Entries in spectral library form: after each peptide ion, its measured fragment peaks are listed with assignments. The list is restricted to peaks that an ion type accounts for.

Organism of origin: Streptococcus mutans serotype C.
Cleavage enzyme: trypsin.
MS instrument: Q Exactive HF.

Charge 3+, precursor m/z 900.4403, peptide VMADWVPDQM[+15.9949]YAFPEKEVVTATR
peak_mz = 201.125, ab = 0.052, ion = VT internal
peak_mz = 203.120, ab = 0.388, ion = a2
peak_mz = 231.116, ab = 0.261, ion = b2
peak_mz = 274.117, ab = 0.046, ion = DW-CO internal
peak_mz = 302.113, ab = 0.085, ion = DW internal
peak_mz = 318.111, ab = 0.089, ion = MAD internal
peak_mz = 341.146, ab = 0.183, ion = PDQ internal
peak_mz = 347.205, ab = 0.044, ion = y3
peak_mz = 373.150, ab = 0.216, ion = ADW internal
peak_mz = 401.181, ab = 0.068, ion = DWV internal
peak_mz = 417.183, ab = 0.163, ion = b4
peak_mz = 448.252, ab = 0.069, ion = y4
peak_mz = 472.220, ab = 0.080, ion = ADWV internal
peak_mz = 488.180, ab = 0.048, ion = PDQM[+15.9949] internal
peak_mz = 504.193, ab = 0.080, ion = MADW internal
peak_mz = 547.318, ab = 0.060, ion = y5
peak_mz = 575.269, ab = 0.151, ion = a5
peak_mz = 603.262, ab = 0.188, ion = b5
peak_mz = 646.383, ab = 0.062, ion = y6
peak_mz = 651.245, ab = 0.045, ion = PDQM[+15.9949]Y internal
peak_mz = 702.334, ab = 0.050, ion = b6
peak_mz = 775.431, ab = 0.066, ion = y7
peak_mz = 903.516, ab = 0.070, ion = y8
peak_mz = 990.467, ab = 0.050, ion = y17-H2O++
peak_mz = 999.485, ab = 0.572, ion = y17++
peak_mz = 1129.619, ab = 1.000, ion = y10
peak_mz = 1190.565, ab = 0.256, ion = y20-H2O++
peak_mz = 1254.584, ab = 0.058, ion = b22-NH3++
peak_mz = 1276.695, ab = 0.479, ion = y11
peak_mz = 1347.708, ab = 0.223, ion = y12
peak_mz = 1510.766, ab = 0.198, ion = y13
How sure: 90%